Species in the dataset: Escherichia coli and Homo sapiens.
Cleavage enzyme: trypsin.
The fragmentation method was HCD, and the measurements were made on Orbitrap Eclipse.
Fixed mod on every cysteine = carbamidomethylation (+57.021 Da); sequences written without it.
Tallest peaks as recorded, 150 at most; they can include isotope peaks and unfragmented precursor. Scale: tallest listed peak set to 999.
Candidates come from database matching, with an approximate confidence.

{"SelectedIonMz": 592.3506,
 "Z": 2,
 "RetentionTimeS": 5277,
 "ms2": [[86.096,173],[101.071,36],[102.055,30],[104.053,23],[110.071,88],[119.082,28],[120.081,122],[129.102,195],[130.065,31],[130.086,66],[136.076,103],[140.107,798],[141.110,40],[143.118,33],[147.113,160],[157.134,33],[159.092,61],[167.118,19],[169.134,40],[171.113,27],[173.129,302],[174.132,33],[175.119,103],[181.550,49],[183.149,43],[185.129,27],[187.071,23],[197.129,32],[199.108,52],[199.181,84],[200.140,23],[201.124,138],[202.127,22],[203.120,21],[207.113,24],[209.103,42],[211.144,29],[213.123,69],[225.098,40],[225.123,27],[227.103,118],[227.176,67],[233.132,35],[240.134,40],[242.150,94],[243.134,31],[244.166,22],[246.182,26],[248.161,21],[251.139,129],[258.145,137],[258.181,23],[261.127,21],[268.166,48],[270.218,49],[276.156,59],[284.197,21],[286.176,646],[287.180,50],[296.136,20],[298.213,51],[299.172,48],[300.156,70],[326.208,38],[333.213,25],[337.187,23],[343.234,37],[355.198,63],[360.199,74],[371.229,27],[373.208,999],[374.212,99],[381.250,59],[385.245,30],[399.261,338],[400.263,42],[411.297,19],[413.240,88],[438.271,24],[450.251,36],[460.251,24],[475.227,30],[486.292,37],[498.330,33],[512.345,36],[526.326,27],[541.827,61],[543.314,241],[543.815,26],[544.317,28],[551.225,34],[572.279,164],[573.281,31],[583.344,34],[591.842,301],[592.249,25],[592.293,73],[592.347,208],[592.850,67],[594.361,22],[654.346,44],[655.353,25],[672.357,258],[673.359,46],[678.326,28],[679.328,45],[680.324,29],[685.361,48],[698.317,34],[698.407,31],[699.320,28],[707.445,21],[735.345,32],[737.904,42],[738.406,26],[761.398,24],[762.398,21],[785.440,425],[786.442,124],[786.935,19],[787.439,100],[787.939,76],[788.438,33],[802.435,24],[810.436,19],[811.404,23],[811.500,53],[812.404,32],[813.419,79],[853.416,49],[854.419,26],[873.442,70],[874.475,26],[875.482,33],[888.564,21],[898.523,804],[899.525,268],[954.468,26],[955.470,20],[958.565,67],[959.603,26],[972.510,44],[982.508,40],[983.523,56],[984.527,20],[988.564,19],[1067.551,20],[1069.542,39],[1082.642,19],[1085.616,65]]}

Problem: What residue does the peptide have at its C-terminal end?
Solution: K (lysine).

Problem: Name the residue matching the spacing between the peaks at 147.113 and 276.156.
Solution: The spacing comes out at 129.043. That corresponds to glutamate (E), residue mass 129.043.

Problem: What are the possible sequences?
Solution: TK[Propionyl]LIEGLPEK (prob. 90%)

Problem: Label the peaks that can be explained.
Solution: 147.113 -> y1, 276.156 -> y2, 373.208 -> y3, 486.292 -> y4, 543.314 -> y5, 672.357 -> y6, 785.440 -> y7, 898.523 -> y8, 1082.642 -> y9, 541.827 -> y9^2+, 286.176 -> b2, 399.261 -> b3, 512.345 -> b4, 698.407 -> b6, 811.500 -> b7, 129.102 -> y1-H2O, 130.086 -> y1-NH3, 258.145 -> y2-H2O, 355.198 -> y3-H2O, 654.346 -> y6-H2O, 268.166 -> b2-H2O, 381.250 -> b3-H2O, 258.181 -> a2, 583.344 -> p-H2O^2+, 592.347 -> p^2+, 143.118 -> int(GL-CO), 171.113 -> int(GL), 183.149 -> int(LP-CO), 187.071 -> int(EG), 199.108 -> int(PE-CO), 199.181 -> int(LI-CO), 211.144 -> int(LP), 225.123 -> int(IE-H2O), 227.103 -> int(PE), 227.176 -> int(LI), 243.134 -> int(IE), 270.218 -> int(K[Propionyl]L-CO), 298.213 -> int(K[Propionyl]L), 300.156 -> int(IEG), 411.297 -> int(K[Propionyl]LI), 413.240 -> int(LIEG), 86.096 -> Imm-L/I, 102.055 -> Imm-E, 287.180 -> b2 M+1, 374.212 -> y3 M+1, 400.263 -> b3 M+1, 544.317 -> y5 M+1, 592.850 -> p^2+ M+1, 655.353 -> y6-H2O M+1, 673.359 -> y6 M+1, 786.442 -> y7 M+1, 787.439 -> y7 M+2, 788.438 -> y7 M+3, 899.525 -> y8 M+1